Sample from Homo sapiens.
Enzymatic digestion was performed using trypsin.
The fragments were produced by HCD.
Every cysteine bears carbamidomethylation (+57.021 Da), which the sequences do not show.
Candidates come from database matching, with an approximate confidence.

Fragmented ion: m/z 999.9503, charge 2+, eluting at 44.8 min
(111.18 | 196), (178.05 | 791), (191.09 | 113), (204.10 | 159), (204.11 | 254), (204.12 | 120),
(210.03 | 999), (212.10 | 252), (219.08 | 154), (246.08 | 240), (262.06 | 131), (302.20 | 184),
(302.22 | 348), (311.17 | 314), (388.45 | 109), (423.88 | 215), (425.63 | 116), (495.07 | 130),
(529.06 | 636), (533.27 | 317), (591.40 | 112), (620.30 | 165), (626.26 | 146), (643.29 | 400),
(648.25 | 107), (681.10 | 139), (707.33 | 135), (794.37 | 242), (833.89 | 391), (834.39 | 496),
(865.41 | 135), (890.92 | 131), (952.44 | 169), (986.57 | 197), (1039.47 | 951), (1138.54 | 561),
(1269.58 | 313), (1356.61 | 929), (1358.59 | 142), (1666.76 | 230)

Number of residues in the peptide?
The peptide has 20 residues.

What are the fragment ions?
191.09  a2+
212.10  internal NP
219.08  b2+
311.17  internal PNV
533.27  y5+
620.30  y6+
626.26  b6-NH3+
643.29  b6+
707.33  y7+
794.37  y8+
833.89  y17++
834.39  y17++ iso1
865.41  y9+
890.92  y18++
952.44  y10+
1039.47  y11+
1138.54  y12+
1269.58  y13+
1356.61  y14+
1666.76  y17+

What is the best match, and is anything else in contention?
SMNPNVSMVSSASSSPSSSR (prob. 0.99)

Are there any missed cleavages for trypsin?
None were missed.

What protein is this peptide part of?
DNA-binding protein SATB2 (SATB2, Q9UPW6), residues 440 to 459.

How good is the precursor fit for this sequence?
The error is +3.9 ppm relative to the theoretical m/z of 999.9464.

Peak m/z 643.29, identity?
It is b6+ at m/z 643.29: the first 6 residues (SMNPNV), charge 1+.